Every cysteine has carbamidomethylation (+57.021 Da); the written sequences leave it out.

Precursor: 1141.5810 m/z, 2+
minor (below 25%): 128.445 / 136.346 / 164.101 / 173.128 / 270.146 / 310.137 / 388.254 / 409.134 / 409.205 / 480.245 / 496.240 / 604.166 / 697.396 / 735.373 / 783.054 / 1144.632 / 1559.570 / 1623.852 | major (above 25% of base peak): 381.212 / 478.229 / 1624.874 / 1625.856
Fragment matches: 388.254 (y3) | 1144.632 (y10) | 1623.852 (y15) | 310.137 (b3) | 409.205 (b4) | 496.240 (b5) | 478.229 (b5-H2O) | 381.212 (a4) | 480.245 (PGPLD internal)
Putative peptide: [-17.0265]-QPTVSYPGPLDSGLLQEELQK (high)
Formula: C102H160N24O35; Calculated monoisotopic mass: 2281.1478 Da; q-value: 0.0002; Species: Trichoplusia ni; Observed mass: 2281.147 Da

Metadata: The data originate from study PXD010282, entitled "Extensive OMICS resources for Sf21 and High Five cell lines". The study's record names Spodoptera frugiperda and Trichoplusia ni. The sample: strain: High Five; material: cells; extract: tryptic peptides, high pH reversed-phase prefractionated; method: MaxQuant Andromeda peak list, HCD FTMS. Proteins were cut into peptides with trypsin. Charge deconvolution was applied to those fragments whose charge was readable.